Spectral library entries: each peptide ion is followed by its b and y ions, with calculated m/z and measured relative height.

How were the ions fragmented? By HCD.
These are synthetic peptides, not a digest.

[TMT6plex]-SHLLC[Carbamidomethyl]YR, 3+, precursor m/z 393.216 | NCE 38
175.119 0.39 y1
227.634 0.18 b2++
284.176 0.04 b3++
317.202 0.54 b1
338.182 0.14 y2
454.261 1.00 b2
498.213 0.46 y3
567.345 0.09 b3
611.297 0.46 y4
724.381 0.09 y5

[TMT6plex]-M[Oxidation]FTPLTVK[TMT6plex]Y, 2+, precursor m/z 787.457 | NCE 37
377.206 0.13 b1
524.274 0.07 b2
539.339 0.35 y2
625.322 0.13 b3
638.407 0.18 y3
696.920 0.04 b8++
739.455 0.26 y4
835.459 0.04 b5
852.539 0.07 y5
936.506 0.03 b6
949.592 1.00 y6
1035.575 0.02 b7
1050.640 0.14 y7
1197.708 0.17 y8

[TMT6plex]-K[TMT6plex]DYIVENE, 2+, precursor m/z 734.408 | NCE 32
148.060 0.07 y1
262.103 0.23 y2
391.146 0.06 y3
489.805 0.98 b4++
490.214 0.03 y4
539.339 0.88 b5++
587.428 0.07 b1
603.860 1.00 b6++
660.882 0.46 b7++
865.518 0.13 b3
978.602 0.19 b4
1077.671 0.12 b5
1206.714 0.08 b6

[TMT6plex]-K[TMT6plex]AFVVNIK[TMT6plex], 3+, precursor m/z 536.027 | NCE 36
294.218 0.12 b1++
329.736 0.26 b2++
376.276 0.53 y1
403.270 1.00 b3++
452.805 0.90 b4++
489.360 0.28 y2
502.339 0.50 b5++
559.360 0.60 b6++
587.428 0.04 b1
603.403 0.61 y3
615.902 0.18 b7++
658.465 0.05 b2
702.471 0.50 y4
801.540 0.19 y5
805.534 0.13 b3
904.602 0.13 b4
948.608 0.08 y6
1003.670 0.09 b5
1019.645 0.10 y7
1117.713 0.11 b6
1230.797 0.03 b7

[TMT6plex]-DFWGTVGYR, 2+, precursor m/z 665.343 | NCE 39
175.119 0.87 y1
338.182 0.07 y2
345.197 1.00 b1
395.204 0.14 y3
492.266 0.35 b2
494.272 0.12 y4
595.320 0.06 y5
652.341 0.30 y6
678.345 0.24 b3
735.366 0.37 b4
836.414 0.50 b5
838.421 0.25 y7
935.482 0.11 b6
985.489 0.67 y8
992.504 0.23 b7

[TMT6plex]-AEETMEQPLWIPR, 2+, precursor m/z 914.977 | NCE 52
175.119 0.67 y1
272.172 0.62 y2
301.207 0.60 b1
385.256 0.05 y3
430.250 0.63 b2
559.292 0.87 b3
571.335 0.03 y4
660.340 1.00 b4
781.472 0.02 y6
791.381 0.40 b5
920.423 0.29 b6
1048.482 0.10 b7

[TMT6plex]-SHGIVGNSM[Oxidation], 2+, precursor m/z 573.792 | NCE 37
166.053 0.75 y1
253.085 0.44 y2
312.687 0.28 b4++
317.202 0.12 b1
362.221 0.13 b5++
390.732 0.09 b6++
447.753 0.07 b7++
454.261 0.19 b2
491.269 0.12 b8++
511.283 0.93 b3
624.367 1.00 b4
723.435 0.41 b5
780.457 0.22 b6
894.500 0.29 b7
981.531 0.07 b8

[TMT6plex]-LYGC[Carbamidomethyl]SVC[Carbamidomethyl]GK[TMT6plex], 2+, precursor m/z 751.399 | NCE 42
343.254 1.00 b1
376.276 0.66 y1
433.297 0.50 y2
506.318 0.32 b2
563.339 0.22 b3
593.328 0.78 y3
692.396 0.18 y4
723.370 0.33 b4
779.428 0.22 y5
810.402 0.42 b5
909.470 0.10 b6
939.459 0.10 y6
996.480 0.22 y7
1069.501 0.10 b7
1159.544 0.20 y8

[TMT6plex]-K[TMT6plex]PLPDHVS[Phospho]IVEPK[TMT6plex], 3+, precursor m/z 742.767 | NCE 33
294.218 0.04 b1++
376.276 0.13 y1
399.286 0.13 b3++
473.328 0.76 y2
505.326 1.00 b5++
573.855 0.67 b6++
587.428 0.17 b1
602.371 0.27 y3
623.390 0.39 b7++
701.440 0.30 y4
715.368 0.08 y10++
797.565 0.08 b3
812.965 0.04 b10++
814.524 0.10 y5
820.437 0.02 y12++
877.486 0.03 b11++
981.522 0.04 y6
1009.645 0.08 b5
1146.703 0.02 b6

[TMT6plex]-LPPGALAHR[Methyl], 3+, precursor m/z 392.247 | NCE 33
163.600 0.06 y2++
189.135 0.21 y1
199.119 0.07 y3++
255.661 0.07 y4++
291.180 0.02 y5++
326.194 0.18 y2
343.254 1.00 b1
368.217 0.02 y7++
397.231 0.52 y3
416.743 0.03 y8++
440.307 0.07 b2
510.315 0.22 y4
581.352 0.09 y5
594.381 0.34 b4
638.373 0.21 y6
665.418 0.25 b5
735.426 0.07 y7
778.502 0.01 b6